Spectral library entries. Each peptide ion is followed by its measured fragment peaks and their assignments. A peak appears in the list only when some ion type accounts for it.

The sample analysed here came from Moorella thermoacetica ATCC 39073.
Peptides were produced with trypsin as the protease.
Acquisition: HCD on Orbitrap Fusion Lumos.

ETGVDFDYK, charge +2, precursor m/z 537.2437
129.10 40 y1-H2O
130.09 4 y1-NH3
136.08 5 Imm-Y
147.11 11 y1
157.10 4 int GV
203.10 11 a2
213.09 12 b2-H2O
231.10 5 b2
235.11 5 int DF-CO
263.10 6 int DF
270.11 3 b3-H2O
272.12 7 int GVD
292.17 5 y2-H2O
310.18 55 y2
369.18 6 b4-H2O
378.13 22 int DFD
425.20 16 y3
484.20 4 b5-H2O
572.27 28 y4
669.29 7 y5-H2O
687.30 100 y5
786.37 11 y6
843.39 51 y7
944.44 6 y8
Posterior probability: 99%

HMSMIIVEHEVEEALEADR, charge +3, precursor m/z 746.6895
110.07 100 Imm-H
175.12 45 y1
267.11 18 int EH
269.11 54 b2
361.18 20 y3
539.76 22 b9^2
600.26 27 b5
604.29 44 b10^2
649.31 29 y11^2
674.34 22 y6
713.35 27 b6
718.35 25 b12^2
803.39 27 y7
812.42 21 b7
932.44 49 y8
941.46 33 b8
985.49 39 y17^2
1031.50 67 y9
1160.55 58 y10
1297.60 34 y11
1426.66 24 y12
1525.71 19 y13
Posterior probability: 99%

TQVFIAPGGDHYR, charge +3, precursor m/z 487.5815
110.07 16 Imm-H
120.08 26 Imm-F
136.08 38 Imm-Y
175.12 35 y1
219.15 34 int VF-CO
230.11 100 b2
233.16 27 int FI-CO
247.14 33 int VF
253.09 29 int DH
261.16 16 int FI
401.19 90 y7^2
436.70 24 y8^2
475.24 22 y3
704.32 71 y6
801.36 94 y7
872.40 38 y8
985.48 16 y9
Posterior probability: 99%

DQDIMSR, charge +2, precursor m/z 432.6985
158.09 16 y1-NH3
175.12 84 y1
262.15 26 y2
393.19 43 y3
621.31 100 y5
Posterior probability: 95%